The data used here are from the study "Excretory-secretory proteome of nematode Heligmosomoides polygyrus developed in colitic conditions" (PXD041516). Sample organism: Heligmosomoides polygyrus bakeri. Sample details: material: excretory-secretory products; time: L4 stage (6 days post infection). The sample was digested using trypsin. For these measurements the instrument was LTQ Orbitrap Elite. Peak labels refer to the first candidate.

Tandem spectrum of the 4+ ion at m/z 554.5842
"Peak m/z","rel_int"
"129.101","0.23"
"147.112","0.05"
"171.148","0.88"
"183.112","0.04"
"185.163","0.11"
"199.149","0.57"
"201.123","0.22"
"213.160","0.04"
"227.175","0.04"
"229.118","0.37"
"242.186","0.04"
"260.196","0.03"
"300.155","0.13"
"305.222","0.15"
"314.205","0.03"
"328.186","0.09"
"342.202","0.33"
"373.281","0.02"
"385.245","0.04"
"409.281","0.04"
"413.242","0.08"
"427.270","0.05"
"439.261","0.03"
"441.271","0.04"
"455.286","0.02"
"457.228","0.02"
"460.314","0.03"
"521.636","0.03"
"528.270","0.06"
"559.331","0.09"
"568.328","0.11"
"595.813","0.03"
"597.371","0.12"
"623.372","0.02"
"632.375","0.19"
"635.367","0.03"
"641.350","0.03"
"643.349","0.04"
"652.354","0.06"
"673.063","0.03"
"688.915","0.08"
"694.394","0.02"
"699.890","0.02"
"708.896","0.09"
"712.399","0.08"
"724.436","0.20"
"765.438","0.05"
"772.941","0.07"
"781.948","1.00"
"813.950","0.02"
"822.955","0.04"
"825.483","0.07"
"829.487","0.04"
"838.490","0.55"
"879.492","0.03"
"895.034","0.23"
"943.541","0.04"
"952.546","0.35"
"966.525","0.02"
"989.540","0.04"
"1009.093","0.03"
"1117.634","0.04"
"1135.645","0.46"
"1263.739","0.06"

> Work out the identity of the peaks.
147.112 -> y1 +K | 260.196 -> y2 +I | 373.281 -> y3 +L | 460.314 -> y4 +S | 597.371 -> y5 +H | 712.399 -> y6 +D | 825.483 -> y7 +I | 413.242 -> y7++ | 1135.645 -> y10 +PNV | 568.328 -> y10++ | 1263.739 -> y11 +K | 632.375 -> y11++ | 688.915 -> y12++ +I | 724.436 -> y13++ +A | 781.948 -> y14++ +D | 521.636 -> y14+++ | 838.490 -> y15++ +I | 559.331 -> y15+++ | 895.034 -> y16++ +L | 952.546 -> y17++ +D | 635.367 -> y17+++ | 1009.093 -> y18++ +L | 673.063 -> y18+++ | 129.101 -> y1-H2O | 242.186 -> y2-H2O | 694.394 -> y6-H2O | 1117.634 -> y10-H2O | 623.372 -> y11-H2O++ | 772.941 -> y14-H2O++ | 829.487 -> y15-H2O++ | 943.541 -> y17-H2O++ | 171.148 -> a2 | 183.112 -> int. SL-H2O | 185.163 -> int. VL-CO | 201.123 -> int. SL | 213.160 -> int. VL | 227.175 -> int. LI | 229.118 -> int. LD | 300.155 -> int. IDA | 314.205 -> int. SLI | 328.186 -> int. VLD | 342.202 -> int. LDL | 441.271 -> int. VLDL | 455.286 -> int. LDLI | 457.228 -> int. DLID

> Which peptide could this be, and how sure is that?
VVLDLIDAIKPNVIDHSLIK (99%)

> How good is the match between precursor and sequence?
By calculation the m/z is 554.5820, which means an error of +4.0 ppm.

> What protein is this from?
Calponin-homology (CH) domain-containing protein (HPBE_LOCUS20798, A0A3P8B709), residues 546 to 565.

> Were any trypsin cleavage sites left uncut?
No missed sites.

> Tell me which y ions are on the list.
y1, y2, y3, y4, y5, y6, y7, y10, y11, y12, y13, y14, y15, y16, y17 and y18.